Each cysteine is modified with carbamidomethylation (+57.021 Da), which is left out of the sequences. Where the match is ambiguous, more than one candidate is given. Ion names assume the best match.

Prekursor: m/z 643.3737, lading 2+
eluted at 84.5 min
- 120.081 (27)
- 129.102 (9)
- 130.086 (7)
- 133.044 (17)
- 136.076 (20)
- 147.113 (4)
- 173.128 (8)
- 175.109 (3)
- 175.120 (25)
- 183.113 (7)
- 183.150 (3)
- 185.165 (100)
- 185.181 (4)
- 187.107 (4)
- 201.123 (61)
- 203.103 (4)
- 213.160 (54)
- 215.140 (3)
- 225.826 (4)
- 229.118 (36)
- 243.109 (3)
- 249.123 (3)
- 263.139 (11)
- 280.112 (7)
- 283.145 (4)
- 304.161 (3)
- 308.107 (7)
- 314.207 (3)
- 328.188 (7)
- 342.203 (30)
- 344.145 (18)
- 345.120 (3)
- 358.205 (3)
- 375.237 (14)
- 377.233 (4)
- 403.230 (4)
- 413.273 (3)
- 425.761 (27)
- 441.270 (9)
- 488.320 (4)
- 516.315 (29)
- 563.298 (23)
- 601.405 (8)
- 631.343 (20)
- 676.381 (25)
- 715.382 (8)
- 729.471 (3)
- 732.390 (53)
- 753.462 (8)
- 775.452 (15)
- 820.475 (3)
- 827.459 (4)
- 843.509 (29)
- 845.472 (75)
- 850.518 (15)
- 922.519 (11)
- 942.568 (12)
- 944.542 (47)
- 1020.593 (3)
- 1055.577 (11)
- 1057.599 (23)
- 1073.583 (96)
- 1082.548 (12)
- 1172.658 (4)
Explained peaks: y1 = 175.120; y2 = 304.161; y3 = 403.230; y4 = 516.315; y5 = 631.343; y6 = 732.390; y7 = 845.472; y8 = 944.542; y9 = 1073.583; y10 = 1172.658; b2 = 213.160; b3 = 342.203; b4 = 441.270; y7-H2O = 827.459; y9-H2O = 1055.577; a2 = 185.165; a3 = 314.207; LT internal = 215.140; VEV internal = 328.188
What it could be:
1) LVEVLTDLVER: confident
Matched intensity: 52%
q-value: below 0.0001
From protein: Tryptophan--tRNA ligase, cytoplasmic (A0A3Q7HQH3)
Organism: Solanum lycopersicum
Observed mass: 1284.733 Da
Order not shown by the fragments: none
Probable co-eluting peptide: DIDVNQLISLR/2 at m/z 643.36, with b2 = 229.118; b3 = 344.145; y3 = 375.237; y4 = 488.320; y5 = 601.405; y7 = 843.509; y8 = 942.568; y9 = 1057.599

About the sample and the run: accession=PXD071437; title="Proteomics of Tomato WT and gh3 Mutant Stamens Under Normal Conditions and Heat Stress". In terms of species, the sample is from Solanum lycopersicum. Proteomes of tomato Micro-Tom wild type and gh3 mutant stamens are compared. Stamens from 10 mm buds were sampled under normal conditions and after 5 days of heat stress. The design tests genotype and heat effects. Sample conditions: strain: Micro-Tom; material: stamens from 10 mm floral buds. The protease here was trypsin. Spectra were acquired on Q Exactive.